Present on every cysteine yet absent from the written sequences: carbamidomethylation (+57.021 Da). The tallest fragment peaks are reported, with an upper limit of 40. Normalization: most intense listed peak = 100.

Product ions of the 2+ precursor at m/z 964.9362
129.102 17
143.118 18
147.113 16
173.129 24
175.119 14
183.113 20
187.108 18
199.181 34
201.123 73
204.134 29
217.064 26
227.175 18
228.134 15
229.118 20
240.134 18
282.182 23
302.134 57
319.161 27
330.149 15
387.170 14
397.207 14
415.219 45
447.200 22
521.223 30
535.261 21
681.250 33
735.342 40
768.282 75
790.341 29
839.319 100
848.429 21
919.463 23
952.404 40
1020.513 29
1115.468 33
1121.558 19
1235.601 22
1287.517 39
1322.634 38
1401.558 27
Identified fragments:
* 147.113 = y1 +K
* 204.134 = y2 +G
* 319.161 = y3 +D
* 521.223 = y5 +SD
* 681.250 = y6 +C
* 768.282 = y7 +S
* 839.319 = y8 +A
* 952.404 = y9 +I
* 1115.468 = y10 +Y
* 1287.517 = y12 +GD
* 1401.558 = y13 +N
* 201.123 = b2 +IS
* 415.219 = b4 +VD
* 129.102 = y1-H2O
* 187.108 = y2-NH3
* 302.134 = y3-NH3
* 183.113 = b2-H2O
* 282.182 = b3-H2O
* 397.207 = b4-H2O
* 173.129 = a2
* 228.134 = internal LN
* 229.118 = internal DL
Suggested sequence: ISVDLNGDYIASCSDDGK
Match probability: 90%
Mods: only the fixed ones | Formula: C79H125N21O33S | Calculated monoisotopic mass: 1927.8469 Da | Error: +5.7 ppm | Backbone bonds with an ion: 13 of 17 | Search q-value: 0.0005 | Stretches of unproven order: I1-S2, V3-D4, G7-D8, S14-D15

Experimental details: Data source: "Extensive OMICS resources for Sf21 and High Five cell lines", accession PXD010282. Species listed for the study: Spodoptera frugiperda and Trichoplusia ni. The sample: strain: Sf21; material: cells; extract: tryptic peptides, high pH reversed-phase prefractionated; method: MaxQuant Andromeda peak list, HCD FTMS. The proteins underwent trypsin digestion. Fragments with a clear isotope pattern were recalculated as singly charged ions.